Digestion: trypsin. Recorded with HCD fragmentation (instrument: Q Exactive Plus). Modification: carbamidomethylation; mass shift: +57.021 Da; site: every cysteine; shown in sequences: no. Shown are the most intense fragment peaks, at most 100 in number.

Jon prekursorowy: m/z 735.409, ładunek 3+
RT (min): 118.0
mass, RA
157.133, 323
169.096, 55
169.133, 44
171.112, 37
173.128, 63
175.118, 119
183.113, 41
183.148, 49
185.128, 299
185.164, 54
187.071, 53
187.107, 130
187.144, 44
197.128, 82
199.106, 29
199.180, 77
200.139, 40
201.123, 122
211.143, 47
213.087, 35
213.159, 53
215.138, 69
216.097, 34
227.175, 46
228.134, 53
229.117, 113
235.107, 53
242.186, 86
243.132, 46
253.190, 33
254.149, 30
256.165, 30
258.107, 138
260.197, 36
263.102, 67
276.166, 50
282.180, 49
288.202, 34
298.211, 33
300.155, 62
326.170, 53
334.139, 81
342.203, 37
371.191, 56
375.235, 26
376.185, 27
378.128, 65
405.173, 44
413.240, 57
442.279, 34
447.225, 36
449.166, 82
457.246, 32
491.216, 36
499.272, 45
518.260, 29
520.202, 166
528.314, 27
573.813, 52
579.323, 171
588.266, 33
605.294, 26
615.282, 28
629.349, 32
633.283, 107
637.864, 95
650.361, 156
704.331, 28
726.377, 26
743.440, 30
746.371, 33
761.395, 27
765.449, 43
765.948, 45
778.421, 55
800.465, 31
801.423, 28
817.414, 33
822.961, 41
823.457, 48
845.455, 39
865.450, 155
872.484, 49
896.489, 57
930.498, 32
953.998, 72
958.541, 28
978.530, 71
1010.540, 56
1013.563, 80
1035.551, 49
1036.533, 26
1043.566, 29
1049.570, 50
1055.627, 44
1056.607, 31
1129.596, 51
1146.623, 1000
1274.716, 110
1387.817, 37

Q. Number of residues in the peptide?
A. It has 21 residues.

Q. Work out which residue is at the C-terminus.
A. Arginine, symbol R.

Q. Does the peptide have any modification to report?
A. Modifications to report: none.

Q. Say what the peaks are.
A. y1 +R at 175.118; y2 +T at 276.166; y3 +V at 375.235; y5 +GF at 579.323; y6 +A at 650.361; y7 +Q at 778.421; y8 +S at 865.450; y9 +L at 978.530; y10 +A at 1049.570; y11 +P at 1146.623; y11^2 at 573.813; y12 +K at 1274.716; y12^2 at 637.864; y13 +L at 1387.817; y15^2 +AA at 765.449; y16^2 +D at 822.961; y17^2 +F at 896.489; y18^2 +D at 953.998; y19^2 +I at 1010.540; b2 +AL at 185.128; b3 +I at 298.211; b4 +D at 413.240; b7 +FDA at 746.371; b8 +A at 817.414; b9 +L at 930.498; y7-17 at 761.395; y11-17 at 1129.596; y12-17^2 at 629.349; a2 at 157.133; PA internal at 169.096; LS-28 internal at 173.128; LS-18 internal at 183.113; DA internal at 187.071; LI-28 internal at 199.180; LS internal at 201.123; SQ internal at 216.097; LI internal at 227.175; ID internal at 229.117; DF-28 internal at 235.107; LK internal at 242.186; AAL internal at 256.165; DAA internal at 258.107; DF internal at 263.102; PAL internal at 282.180; FDA internal at 334.139; LID internal at 342.203; DAAL internal at 371.191; IDF internal at 376.185; DFD internal at 378.128; FDAA internal at 405.173; DFDA internal at 449.166; IDFD internal at 491.216; y15^2 13C at 765.948; y16^2 13C at 823.457

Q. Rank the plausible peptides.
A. ALIDFDAALKPALSQAGFVTR
Reliability: 0.99

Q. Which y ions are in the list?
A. y1, y2, y3, y5, y6, y7, y8, y9, y10, y11, y12, y13, y15, y16, y17, y18 and y19.

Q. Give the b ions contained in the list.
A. b2, b3, b4, b7, b8 and b9.

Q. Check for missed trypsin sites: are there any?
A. Count: 0.